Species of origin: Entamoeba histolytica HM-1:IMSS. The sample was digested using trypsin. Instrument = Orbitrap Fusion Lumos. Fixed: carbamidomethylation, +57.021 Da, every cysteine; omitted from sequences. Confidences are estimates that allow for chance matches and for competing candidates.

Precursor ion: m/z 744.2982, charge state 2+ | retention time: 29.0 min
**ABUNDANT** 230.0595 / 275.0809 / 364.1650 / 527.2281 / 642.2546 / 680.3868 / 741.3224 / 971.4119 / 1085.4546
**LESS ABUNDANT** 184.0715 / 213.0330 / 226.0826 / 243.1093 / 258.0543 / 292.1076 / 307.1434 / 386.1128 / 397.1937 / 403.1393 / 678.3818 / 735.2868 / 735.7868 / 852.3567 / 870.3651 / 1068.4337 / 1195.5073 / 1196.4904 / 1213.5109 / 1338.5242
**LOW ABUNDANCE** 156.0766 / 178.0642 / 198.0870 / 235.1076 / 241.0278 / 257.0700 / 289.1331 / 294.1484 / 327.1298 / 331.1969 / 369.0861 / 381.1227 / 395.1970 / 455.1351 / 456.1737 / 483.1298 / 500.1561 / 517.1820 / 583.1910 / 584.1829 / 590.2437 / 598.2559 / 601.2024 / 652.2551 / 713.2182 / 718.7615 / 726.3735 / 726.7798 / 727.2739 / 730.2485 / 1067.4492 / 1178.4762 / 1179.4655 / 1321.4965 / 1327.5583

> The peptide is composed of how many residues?
The peptide is 12 residues long.

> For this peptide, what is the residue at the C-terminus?
It is lysine (K).

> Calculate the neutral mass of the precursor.
Subtract 1.00728 from the m/z and multiply the result by 2: 1486.582 Da.

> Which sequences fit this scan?
CNQNTEVDYGCK - high, 99%

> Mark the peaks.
{"243.1093": "int(NQ)", "257.0700": "b2-H2O", "258.0543": "b2-NH3", "275.0809": "b2", "289.1331": "y2-H2O", "307.1434": "y2", "364.1650": "y3", "381.1227": "int(YGC)", "386.1128": "b3-NH3", "403.1393": "b3", "500.1561": "b4-NH3", "517.1820": "b4", "527.2281": "y4", "598.2559": "y10-H2O^2", "601.2024": "b5-NH3", "642.2546": "y5", "730.2485": "b6-NH3", "735.2868": "precursor-H2O^2", "735.7868": "precursor-NH3^2", "741.3224": "y6", "852.3567": "y7-H2O", "870.3651": "y7", "971.4119": "y8", "1067.4492": "y9-H2O", "1068.4337": "y9-NH3", "1085.4546": "y9", "1195.5073": "y10-H2O", "1196.4904": "y10-NH3", "1213.5109": "y10", "1327.5583": "y11"}

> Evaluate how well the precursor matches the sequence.
Taking 744.2981 as the calculated m/z, the error equals +0.1 ppm.

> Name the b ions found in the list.
b2, b3 and b4.